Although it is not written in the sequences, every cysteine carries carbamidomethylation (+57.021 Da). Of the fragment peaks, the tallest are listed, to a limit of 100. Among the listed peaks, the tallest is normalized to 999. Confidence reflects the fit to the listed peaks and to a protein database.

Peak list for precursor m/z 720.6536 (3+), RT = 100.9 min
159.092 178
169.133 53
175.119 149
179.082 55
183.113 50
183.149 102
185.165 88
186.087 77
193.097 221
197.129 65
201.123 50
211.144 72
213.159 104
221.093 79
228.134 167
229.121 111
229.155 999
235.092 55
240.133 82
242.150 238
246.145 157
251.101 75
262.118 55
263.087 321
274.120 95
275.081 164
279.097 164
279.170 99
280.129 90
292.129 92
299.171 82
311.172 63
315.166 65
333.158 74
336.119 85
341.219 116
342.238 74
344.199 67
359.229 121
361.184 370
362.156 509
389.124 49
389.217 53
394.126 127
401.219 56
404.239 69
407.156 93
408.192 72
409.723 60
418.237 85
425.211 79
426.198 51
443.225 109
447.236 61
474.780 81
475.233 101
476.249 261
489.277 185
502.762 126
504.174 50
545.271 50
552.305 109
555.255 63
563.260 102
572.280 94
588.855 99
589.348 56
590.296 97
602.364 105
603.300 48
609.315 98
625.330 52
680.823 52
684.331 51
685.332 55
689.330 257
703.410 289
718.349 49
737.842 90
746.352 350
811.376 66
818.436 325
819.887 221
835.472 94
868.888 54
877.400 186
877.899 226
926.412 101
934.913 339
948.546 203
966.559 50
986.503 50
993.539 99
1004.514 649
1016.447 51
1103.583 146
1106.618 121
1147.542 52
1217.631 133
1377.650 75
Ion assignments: 1004.514: y8 | 361.184: y3 | 746.352: y12 2+ | 934.913: y15 2+ | 818.436: y7 | 703.410: y6 | 689.330: y11 2+ | 877.899: y14 2+ iso1 | 819.887: y13 2+ | 877.400: y14 2+ | 489.277: y4 | 159.092: immonium W | 175.119: y1 | 1103.583: y9 | 1217.631: y10 | 394.126: internal YDD | 502.762: y8 2+ | 602.364: y5 | 609.315: y10 2+ | 274.120: b3-H2O | 407.156: b4 | 292.129: b3 | 737.842: y12-NH3 2+ | 336.119: internal GYD | 1377.650: y11 | 811.376: y13-NH3 2+ | 315.166: internal KGE | 409.723: y7 2+ | 868.888: y14-NH3 2+ | 680.823: y11-NH3 2+ | 1016.447: y16 2+ | 986.503: y8-H2O | 504.174: b5-H2O | 389.124: internal NCN
Possible sequences:
- AGYDDFNCNVWDTLKGER (99%)
Mods: only the fixed ones
Chemical formula: C93H134N26O32S
Precursor mass error: +0.5 ppm
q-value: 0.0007
Cleavage: one end was not made by the enzyme
Stretches of unproven order: A1-G2, G16-E17

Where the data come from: Species sampled: Nematostella vectensis. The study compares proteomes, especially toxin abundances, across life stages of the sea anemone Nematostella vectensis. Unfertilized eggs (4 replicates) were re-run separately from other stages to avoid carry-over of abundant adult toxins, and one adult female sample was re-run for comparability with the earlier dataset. The digestion used trypsin. MS/MS on Q Exactive, fragmentation by HCD.